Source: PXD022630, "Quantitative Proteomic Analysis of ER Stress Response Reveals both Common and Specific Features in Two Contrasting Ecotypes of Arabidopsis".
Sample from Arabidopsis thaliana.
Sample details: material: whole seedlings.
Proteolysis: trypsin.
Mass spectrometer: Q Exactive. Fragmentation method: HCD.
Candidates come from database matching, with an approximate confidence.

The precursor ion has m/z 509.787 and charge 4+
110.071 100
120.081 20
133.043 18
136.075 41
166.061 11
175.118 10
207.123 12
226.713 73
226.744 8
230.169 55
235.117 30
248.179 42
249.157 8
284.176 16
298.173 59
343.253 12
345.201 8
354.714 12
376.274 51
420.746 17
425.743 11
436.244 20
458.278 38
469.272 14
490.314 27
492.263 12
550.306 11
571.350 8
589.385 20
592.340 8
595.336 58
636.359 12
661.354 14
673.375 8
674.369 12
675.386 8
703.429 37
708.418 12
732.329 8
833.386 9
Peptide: (tmt)-IN(deam)HIYIDPHNVNK(tmt)
Reliability: almost certain
Competing matches: none
Modified residues: a TMT 6/10/11-plex tag on the N-terminus, deamidation on N2 and a TMT 6/10/11-plex tag on K13; Elemental formula: C87[13C]8H148N22[15N]2O25; Theoretical neutral mass: 2035.1257 Da; Explained intensity: 66%; From protein: GDP-mannose 4,6 dehydratase 2 (MUR1, P93031); Location: 70-82; Species: Arabidopsis thaliana; Precursor neutral mass: 2035.119 Da
Matched peaks:
mz,ion
110.071,Imm-H
136.075,Imm-Y
207.123,internal PH-28
230.169,cleaved tag
235.117,internal PH
298.173,b3^2+
343.253,b1
354.714,b4^2+
376.274,y1
420.746,y5^2+
436.244,b5^2+
458.278,b2
469.272,y6^2+
490.314,y2
550.306,b7^2+
589.385,y3
595.336,b3
703.429,y4
708.418,b4